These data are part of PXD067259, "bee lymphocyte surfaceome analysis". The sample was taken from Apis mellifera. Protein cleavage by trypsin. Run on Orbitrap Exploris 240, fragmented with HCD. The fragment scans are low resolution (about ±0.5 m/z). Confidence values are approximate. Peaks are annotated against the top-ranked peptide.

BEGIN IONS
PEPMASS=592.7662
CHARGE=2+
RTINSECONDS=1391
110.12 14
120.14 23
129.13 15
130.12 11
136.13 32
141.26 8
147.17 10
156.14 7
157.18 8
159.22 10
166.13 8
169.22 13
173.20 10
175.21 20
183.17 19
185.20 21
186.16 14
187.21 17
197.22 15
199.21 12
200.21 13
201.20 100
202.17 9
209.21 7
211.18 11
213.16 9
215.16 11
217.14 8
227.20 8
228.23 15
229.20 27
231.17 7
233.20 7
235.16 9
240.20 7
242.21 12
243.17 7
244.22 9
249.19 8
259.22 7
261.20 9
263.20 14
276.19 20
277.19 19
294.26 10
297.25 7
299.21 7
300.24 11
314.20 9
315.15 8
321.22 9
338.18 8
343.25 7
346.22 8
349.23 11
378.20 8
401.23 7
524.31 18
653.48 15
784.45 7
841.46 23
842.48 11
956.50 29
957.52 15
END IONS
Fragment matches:
175.21 y(1)
338.18 y(2)
524.31 y(4)
653.48 y(5)
784.45 y(6)
841.46 y(7)
956.50 y(8)
229.20 b(2)
401.23 b(4)
157.18 y(1)-H2O
321.22 y(2)-NH3
211.18 b(2)-H2O
201.20 a(2)
136.13 imm(Y)
842.48 y(7)+i
957.52 y(8)+i
Rank 1: DLDGMESVYR
Posterior probability: 0.99
Next best: none in contention
Mods: none
Chemical formula: C49H77N13O19S
Mass error: -0.1 ppm
Share of listed intensity explained: 39%
Bonds covered: 7 of 9
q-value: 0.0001
Protein: Laminin subunit beta-2 (LOC726736, A0A7M7H5U2)
Location: 1753-1762
Species: Apis mellifera
Neutral mass: 1183.518 Da